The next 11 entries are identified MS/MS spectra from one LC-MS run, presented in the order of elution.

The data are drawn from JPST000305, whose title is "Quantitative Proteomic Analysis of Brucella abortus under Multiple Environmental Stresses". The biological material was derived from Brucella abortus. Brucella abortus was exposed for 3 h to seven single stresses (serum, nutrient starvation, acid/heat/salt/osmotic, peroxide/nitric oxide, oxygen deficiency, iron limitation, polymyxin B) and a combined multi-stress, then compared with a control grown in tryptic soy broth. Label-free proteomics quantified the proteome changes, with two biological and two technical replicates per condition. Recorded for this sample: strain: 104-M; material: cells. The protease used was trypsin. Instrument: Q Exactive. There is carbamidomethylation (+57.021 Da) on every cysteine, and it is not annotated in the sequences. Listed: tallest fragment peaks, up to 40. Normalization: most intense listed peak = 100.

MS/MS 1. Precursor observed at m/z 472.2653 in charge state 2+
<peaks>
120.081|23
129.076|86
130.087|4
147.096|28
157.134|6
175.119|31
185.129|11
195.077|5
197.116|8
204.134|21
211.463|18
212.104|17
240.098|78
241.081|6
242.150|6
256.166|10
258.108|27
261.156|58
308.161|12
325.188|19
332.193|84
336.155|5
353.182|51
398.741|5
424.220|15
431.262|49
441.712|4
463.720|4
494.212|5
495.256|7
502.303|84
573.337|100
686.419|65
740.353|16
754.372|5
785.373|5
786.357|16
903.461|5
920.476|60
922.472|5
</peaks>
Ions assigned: y2 +GK at 204.134; y3 +G at 261.156; y4 +A at 332.193; y5 +V at 431.262; y6 +A at 502.303; y7 +A at 573.337; y8 +L at 686.419; b2 +EQ at 258.108; y1-NH3 at 130.087; b2-H2O at 240.098; b2-NH3 at 241.081; b3-H2O at 353.182; b4-H2O at 424.220; b5-H2O at 495.256; internal-LA-CO at 157.134; internal-LA at 185.129; internal-QL at 242.150; internal-LAA at 256.166
Top hit: EQLAAVAGGK [99%]
Modifications: none
Error: +2.8 ppm
Share of listed intensity explained: 64%
Cleavages seen: 7 of 9

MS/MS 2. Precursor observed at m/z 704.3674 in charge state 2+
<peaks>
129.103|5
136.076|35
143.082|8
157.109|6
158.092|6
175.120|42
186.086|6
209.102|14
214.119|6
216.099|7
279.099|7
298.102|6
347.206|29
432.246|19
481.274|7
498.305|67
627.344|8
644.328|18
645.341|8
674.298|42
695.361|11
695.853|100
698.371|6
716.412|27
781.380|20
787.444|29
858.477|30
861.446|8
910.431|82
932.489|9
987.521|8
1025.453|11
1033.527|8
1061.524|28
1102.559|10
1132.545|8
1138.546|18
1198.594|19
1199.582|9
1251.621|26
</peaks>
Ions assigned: y1 +R at 175.120; y3 +AT at 347.206; y7 at 781.380; y8 +E at 910.431; y9 +D at 1025.453; y10 +I at 1138.546; y11 +L at 1251.621; b4 at 498.305; b5 +E at 627.344; b6 +A at 698.371; b7 +Y at 861.446; b8 +A at 932.489; b9 +E at 1061.524; b10 +A at 1132.545; y1-H2O at 157.109; y1-NH3 at 158.092; b4-NH3 at 481.274; a9 at 1033.527; p-H2O^2 at 695.361; p-NH3^2 at 695.853; immonium Y at 136.076
Top hit: RLIDEAYAEATR [99%]
Modifications: none
Error: +3.4 ppm
Share of listed intensity explained: 66%
Cleavages seen: 11 of 11

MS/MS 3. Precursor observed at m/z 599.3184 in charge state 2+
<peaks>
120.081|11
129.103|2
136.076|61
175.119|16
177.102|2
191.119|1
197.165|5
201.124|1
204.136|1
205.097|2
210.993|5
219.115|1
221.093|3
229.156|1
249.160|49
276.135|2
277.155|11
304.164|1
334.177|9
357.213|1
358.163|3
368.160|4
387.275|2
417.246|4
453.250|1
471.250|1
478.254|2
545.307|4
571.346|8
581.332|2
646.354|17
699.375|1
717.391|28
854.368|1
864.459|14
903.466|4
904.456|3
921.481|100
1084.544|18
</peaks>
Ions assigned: y1 +R at 175.119; y2 +E at 304.164; y3 +L at 417.246; y4 +Q at 545.307; y5 +T at 646.354; y6 +A at 717.391; y7 +F at 864.459; y8 +G at 921.481; y9 +Y at 1084.544; b2 +LY at 277.155; b3 +G at 334.177; y6-H2O at 699.375; y8-H2O at 903.466; y8-NH3 at 904.456; a2 at 249.160; internal-GF-CO at 177.102; internal-FA-CO at 191.119; internal-GF at 205.097; internal-FA at 219.115; internal-YG at 221.093; internal-GFA at 276.135; internal-YGF at 368.160; immonium F at 120.081; immonium Y at 136.076
Top hit: LYGFATQLER [99%]
Modifications: none
Error: +2.7 ppm
Share of listed intensity explained: 91%
Cleavages seen: 9 of 9

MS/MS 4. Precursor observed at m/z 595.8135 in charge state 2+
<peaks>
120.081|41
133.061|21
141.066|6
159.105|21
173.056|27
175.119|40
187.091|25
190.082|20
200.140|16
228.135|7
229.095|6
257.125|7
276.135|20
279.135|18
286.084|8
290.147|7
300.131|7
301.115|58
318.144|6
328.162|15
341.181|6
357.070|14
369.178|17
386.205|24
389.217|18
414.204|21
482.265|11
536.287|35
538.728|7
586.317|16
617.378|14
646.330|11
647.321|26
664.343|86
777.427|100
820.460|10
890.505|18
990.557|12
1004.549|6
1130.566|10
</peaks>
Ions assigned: y1 +R at 175.119; y2 +D at 290.147; y3 +V at 389.217; y4 +F at 536.287; y5 +Q at 664.343; y6 +I at 777.427; y7 +L at 890.505; y8 +N at 1004.549; b3 +ADN at 301.115; b4 +L at 414.204; y5-H2O at 646.330; y5-NH3 at 647.321; a4 at 386.205; internal-NL-CO at 200.140; internal-NL at 228.135; internal-QF at 276.135; immonium F at 120.081
Top hit: ADNLIQFVDR [99%]
Modifications: none
Error: +2.8 ppm
Share of listed intensity explained: 64%
Cleavages seen: 8 of 9

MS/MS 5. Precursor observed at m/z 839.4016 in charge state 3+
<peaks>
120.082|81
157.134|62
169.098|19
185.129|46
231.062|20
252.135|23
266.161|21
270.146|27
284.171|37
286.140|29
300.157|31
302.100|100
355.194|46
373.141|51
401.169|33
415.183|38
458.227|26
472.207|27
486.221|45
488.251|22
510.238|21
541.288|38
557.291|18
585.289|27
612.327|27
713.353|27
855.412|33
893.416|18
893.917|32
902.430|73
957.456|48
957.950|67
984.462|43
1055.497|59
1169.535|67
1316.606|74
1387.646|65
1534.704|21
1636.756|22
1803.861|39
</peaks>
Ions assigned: y2 +HK at 284.171; y4 +WA at 541.288; y5 +A at 612.327; y7 +NE at 855.412; y8 +E at 984.462; y9 +A at 1055.497; y10 +N at 1169.535; y11 +F at 1316.606; y12 +A at 1387.646; y13 +F at 1534.704; y16 +PAT at 1803.861; y16^2 at 902.430; b2 +LA at 185.129; b3 +D at 300.157; b4 +D at 415.183; b5 +A at 486.221; b6 +V at 585.289; b7 +Q at 713.353; y2-H2O at 266.161; y16-H2O^2 at 893.416; y16-NH3^2 at 893.917; y17-H2O^2 at 957.456; y17-NH3^2 at 957.950; a2 at 157.134; a5 at 458.227; a6 at 557.291; internal-PA at 169.098; internal-DD at 231.062; internal-PAT-H2O at 252.135; internal-PAT at 270.146; internal-DAV at 286.140; internal-ADD at 302.100; internal-DDAV at 401.169; internal-PATFA at 488.251; immonium F at 120.082
Top hit: LADDAVQPATFAFNAENEAWAHK [99%]
Modifications: none
Error: +2.4 ppm
Share of listed intensity explained: 90%
Cleavages seen: 16 of 22

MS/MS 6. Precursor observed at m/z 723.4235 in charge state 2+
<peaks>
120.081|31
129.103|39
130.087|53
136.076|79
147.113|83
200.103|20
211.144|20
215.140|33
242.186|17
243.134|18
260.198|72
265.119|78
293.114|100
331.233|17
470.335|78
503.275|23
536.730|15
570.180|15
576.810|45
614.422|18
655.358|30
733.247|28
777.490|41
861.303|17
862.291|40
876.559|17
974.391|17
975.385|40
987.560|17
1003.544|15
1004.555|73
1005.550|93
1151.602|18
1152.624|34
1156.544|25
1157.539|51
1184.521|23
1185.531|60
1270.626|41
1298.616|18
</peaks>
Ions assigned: y1 +K at 147.113; y2 +L at 260.198; y3 +A at 331.233; y6 +LAV at 614.422; y7 +Y at 777.490; y8 +V at 876.559; b2 +EL at 243.134; y1-H2O at 129.103; y1-NH3 at 130.087; y2-H2O at 242.186; a2 at 215.140; immonium Y at 136.076
Top hit: ELAQQVYLAVALK [99%]
Modifications: none
Error: +2.4 ppm
Share of listed intensity explained: 31%
Cleavages seen: 7 of 12

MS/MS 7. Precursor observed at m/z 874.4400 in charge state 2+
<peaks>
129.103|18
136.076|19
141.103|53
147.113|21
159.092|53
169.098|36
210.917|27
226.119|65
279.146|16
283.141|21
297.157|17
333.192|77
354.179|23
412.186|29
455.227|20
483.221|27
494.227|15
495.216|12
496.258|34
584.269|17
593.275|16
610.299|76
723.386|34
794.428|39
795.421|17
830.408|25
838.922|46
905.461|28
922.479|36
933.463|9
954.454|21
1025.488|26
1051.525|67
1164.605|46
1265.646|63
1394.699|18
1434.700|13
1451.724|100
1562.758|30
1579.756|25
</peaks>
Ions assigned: y1 +K at 147.113; y2 +W at 333.192; y3 +Y at 496.258; y4 +N at 610.299; y5 +I at 723.386; y6 +A at 794.428; y7 +Q at 922.479; y8 +E at 1051.525; y9 +L at 1164.605; y10 +T at 1265.646; y11 +E at 1394.699; y12 +G at 1451.724; y14^2 +PQ at 838.922; b2 +AP at 169.098; b3 +Q at 297.157; b4 +G at 354.179; b5 +E at 483.221; b6 +T at 584.269; b9 +LEQ at 954.454; b10 +A at 1025.488; y1-H2O at 129.103; y4-NH3 at 593.275; y7-NH3 at 905.461; y12-NH3 at 1434.700; y13-NH3 at 1562.758; y14-NH3^2 at 830.408; b3-H2O at 279.146; a2 at 141.103; a5 at 455.227; internal-PQ at 226.119; internal-PQG at 283.141; internal-PQGE at 412.186; immonium Y at 136.076; immonium W at 159.092
Top hit: APQGETLEQAINYWK [99%]
Modifications: none
Error: +4.4 ppm
Share of listed intensity explained: 92%
Cleavages seen: 14 of 14

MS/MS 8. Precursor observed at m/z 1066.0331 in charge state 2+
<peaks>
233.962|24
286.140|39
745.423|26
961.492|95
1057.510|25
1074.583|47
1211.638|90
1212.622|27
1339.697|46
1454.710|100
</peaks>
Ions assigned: y6 at 745.423; y8 +SE at 961.492; y9 +L at 1074.583; y10 +H at 1211.638; y11 +Q at 1339.697; y12 +D at 1454.710; b3 +GEV at 286.140; p-NH3^2 at 1057.510
Top hit: GEVMFIDQHLSETVEQLR [90%]
Modifications: none
Error: +4.7 ppm
Share of listed intensity explained: 90%
Cleavages seen: 7 of 17

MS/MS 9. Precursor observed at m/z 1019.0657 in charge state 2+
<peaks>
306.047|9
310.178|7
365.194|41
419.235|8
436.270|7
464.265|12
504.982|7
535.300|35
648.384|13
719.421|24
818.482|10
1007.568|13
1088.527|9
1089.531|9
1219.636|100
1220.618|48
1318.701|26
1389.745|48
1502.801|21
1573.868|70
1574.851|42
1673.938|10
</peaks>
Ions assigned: y9 at 1007.568; y11 +PD at 1219.636; y12 +V at 1318.701; y13 +A at 1389.745; y15 +AI at 1573.868; b3 +LNH at 365.194; b4 +V at 464.265; b5 +A at 535.300; b6 +I at 648.384; b7 +A at 719.421; b8 +V at 818.482; a4 at 436.270
Top hit: LNHVAIAVPDLEAATALYR [90%]
Modifications: none
Error: +5.6 ppm
Share of listed intensity explained: 70%
Cleavages seen: 7 of 18

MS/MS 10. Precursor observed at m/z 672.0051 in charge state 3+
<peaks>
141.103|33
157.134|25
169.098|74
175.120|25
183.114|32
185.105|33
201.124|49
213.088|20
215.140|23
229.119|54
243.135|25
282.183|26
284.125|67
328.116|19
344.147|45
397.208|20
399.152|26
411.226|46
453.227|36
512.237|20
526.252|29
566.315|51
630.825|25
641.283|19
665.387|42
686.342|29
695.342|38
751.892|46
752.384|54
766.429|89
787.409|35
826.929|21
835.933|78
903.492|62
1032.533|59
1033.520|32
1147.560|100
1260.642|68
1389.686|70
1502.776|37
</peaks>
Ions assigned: y1 +R at 175.120; y3 +FM at 453.227; y4 +L at 566.315; y5 +V at 665.387; y6 +T at 766.429; y7 +H at 903.492; y8 +E at 1032.533; y9 +D at 1147.560; y10 +I at 1260.642; y10^2 at 630.825; y11 +E at 1389.686; y11^2 at 695.342; y12 +L at 1502.776; y12^2 at 751.892; y13^2 +A at 787.409; y14^2 +P at 835.933; b2 +ID at 229.119; b3 +D at 344.147; b5 +PA at 512.237; y11-H2O^2 at 686.342; y14-H2O^2 at 826.929; a2 at 201.124; internal-PA-CO at 141.103; internal-PA at 169.098; internal-DP at 213.088; internal-LE-CO at 215.140; internal-LE at 243.135; internal-PAL at 282.183; internal-DPA at 284.125; internal-DDP at 328.116; internal-DPAL at 397.208; internal-DDPA at 399.152; internal-PALE at 411.226
Top hit: IDDPALEIDEHTVLFMR [99%]
Modifications: none
Error: +2.8 ppm
Share of listed intensity explained: 87%
Cleavages seen: 14 of 16

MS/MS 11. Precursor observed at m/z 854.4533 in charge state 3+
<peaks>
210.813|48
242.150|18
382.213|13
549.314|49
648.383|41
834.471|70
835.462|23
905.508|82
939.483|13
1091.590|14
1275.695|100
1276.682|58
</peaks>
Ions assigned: y4 at 549.314; y5 +V at 648.383; y6 +W at 834.471; y7 +A at 905.508; y9 +SV at 1091.590; y11 +PS at 1275.695; b3 +AAV at 242.150; b12-H2O at 939.483
Top hit: AAVAASGASATVLTDPSSVAWVFNIR [90%]
Modifications: none
Error: +3.7 ppm
Share of listed intensity explained: 73%
Cleavages seen: 7 of 25